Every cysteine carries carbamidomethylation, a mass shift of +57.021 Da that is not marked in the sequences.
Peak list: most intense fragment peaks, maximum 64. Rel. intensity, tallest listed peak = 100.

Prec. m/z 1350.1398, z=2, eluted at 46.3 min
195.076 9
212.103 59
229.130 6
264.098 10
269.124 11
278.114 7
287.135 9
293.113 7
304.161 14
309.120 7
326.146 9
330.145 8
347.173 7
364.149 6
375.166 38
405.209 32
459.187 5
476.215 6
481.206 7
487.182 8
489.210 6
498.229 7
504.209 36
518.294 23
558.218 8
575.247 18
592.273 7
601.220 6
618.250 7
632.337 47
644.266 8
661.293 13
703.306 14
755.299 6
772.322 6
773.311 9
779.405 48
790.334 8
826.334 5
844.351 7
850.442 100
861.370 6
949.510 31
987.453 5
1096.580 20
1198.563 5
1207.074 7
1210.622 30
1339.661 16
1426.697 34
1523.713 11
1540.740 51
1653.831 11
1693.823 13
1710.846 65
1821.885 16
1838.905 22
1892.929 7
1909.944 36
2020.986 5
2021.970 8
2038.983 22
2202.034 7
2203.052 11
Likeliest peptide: ATNPNYEAQGLNSENFVAFNLTER (prob. 99%)
Mods: none; Theoretical neutral mass: 2698.2623 Da; Mass error: +1.0 ppm; Bonds covered: 19 of 23; Protein match: Phosphoenolpyruvate carboxykinase (ATP) (pckA, B6EGP7); Residues: 175-198
Fragment matches:
195.076 9 unassigned
212.103 59 internal NP
229.130 6 unassigned
264.098 10 unassigned
269.124 11 b3-H2O
278.114 7 internal NY
287.135 9 b3
293.113 7 internal YE
304.161 14 y2
309.120 7 unassigned
326.146 9 internal NPN
330.145 8 unassigned
347.173 7 unassigned
364.149 6 internal YEA
375.166 38 internal PNY
405.209 32 y3
459.187 5 unassigned
476.215 6 unassigned
481.206 7 b5-NH3
487.182 8 unassigned
489.210 6 internal NPNY
498.229 7 b5
504.209 36 internal PNYE
518.294 23 y4
558.218 8 unassigned
575.247 18 internal PNYEA
592.273 7 unassigned
601.220 6 unassigned
618.250 7 unassigned
632.337 47 y5
644.266 8 b6-NH3
661.293 13 b6
703.306 14 internal PNYEAQ
755.299 6 unassigned
772.322 6 b7-H2O
773.311 9 b7-NH3
779.405 48 y6
790.334 8 b7
826.334 5 unassigned
844.351 7 b8-NH3
850.442 100 y7
861.370 6 b8
949.510 31 y8
987.453 5 unassigned
1096.580 20 y9
1198.563 5 y21-NH3^2
1207.074 7 y21^2
1210.622 30 y10
1339.661 16 y11
1426.697 34 y12
1523.713 11 y13-NH3
1540.740 51 y13
1653.831 11 y14
1693.823 13 y15-NH3
1710.846 65 y15
1821.885 16 y16-NH3
1838.905 22 y16
1892.929 7 y17-NH3
1909.944 36 y17
2020.986 5 y18-H2O
2021.970 8 y18-NH3
2038.983 22 y18
2202.034 7 y19
2203.052 11 y19 isotope

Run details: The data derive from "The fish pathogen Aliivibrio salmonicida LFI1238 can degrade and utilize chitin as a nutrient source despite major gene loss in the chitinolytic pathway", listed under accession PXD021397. The specimen is from Aliivibrio salmonicida LFI1238. Sample conditions: strain: LFI1238; medium: minimal medium with 1% beta-chitin as sole carbon source; time: mid-exponential phase. The digesting enzyme was trypsin. Setup: Q Exactive, HCD.